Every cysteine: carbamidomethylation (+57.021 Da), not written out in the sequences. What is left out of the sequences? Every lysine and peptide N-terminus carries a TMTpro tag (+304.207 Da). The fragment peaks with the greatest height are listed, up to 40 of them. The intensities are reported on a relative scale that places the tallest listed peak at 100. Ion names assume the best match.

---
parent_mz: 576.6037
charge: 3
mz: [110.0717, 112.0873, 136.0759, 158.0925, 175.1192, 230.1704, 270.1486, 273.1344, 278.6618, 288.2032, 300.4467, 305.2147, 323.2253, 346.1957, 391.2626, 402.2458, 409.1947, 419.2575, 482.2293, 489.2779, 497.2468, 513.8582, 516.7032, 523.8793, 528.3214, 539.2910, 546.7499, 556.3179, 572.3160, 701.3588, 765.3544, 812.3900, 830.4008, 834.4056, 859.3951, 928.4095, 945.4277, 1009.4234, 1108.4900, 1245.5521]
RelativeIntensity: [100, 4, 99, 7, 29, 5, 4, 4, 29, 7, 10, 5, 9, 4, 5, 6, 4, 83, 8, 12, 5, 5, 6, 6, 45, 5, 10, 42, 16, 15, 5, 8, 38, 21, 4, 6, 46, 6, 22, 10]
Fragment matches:
mz,ion
110.0717,imm H
112.0873,imm R-NH3
136.0759,imm Y
158.0925,y1-NH3
175.1192,y1
270.1486,b2-NH3^2
278.6618,b2^2
288.2032,y2
305.2147,cleaved tag
391.2626,a1
402.2458,y3
409.1947,b4-NH3^2
419.2575,b1
482.2293,b5^2
489.2779,y4
528.3214,a2
539.2910,b2-NH3
546.7499,b6^2
556.3179,b2
572.3160,y5-CH4SO
701.3588,y6-CH4SO
765.3544,y6
830.4008,y7-CH4SO
834.4056,b4
945.4277,y8-CH4SO
1009.4234,y8
1108.4900,y9-CH4SO
1245.5521,y10-CH4SO
Top hit: NHYN[Deamidated]EEM[Oxidation]SNLR (0.99)
Modifications: deamidation on N4 and oxidation on M7
Elemental formula: C65[13C]7H111N19[15N]2O26S
Precursor mass error: -0.7 ppm
Explained intensity: 91%
Bond coverage: 10 of 10
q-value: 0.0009
Protein's organism: Homo sapiens

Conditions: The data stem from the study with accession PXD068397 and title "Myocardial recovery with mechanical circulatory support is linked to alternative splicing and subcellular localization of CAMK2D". Taxon: Homo sapiens. Digested with trypsin. Spectra from Q Exactive HF-X. Processing: isotope clusters collapsed and converted to charge 1; other peaks left as measured.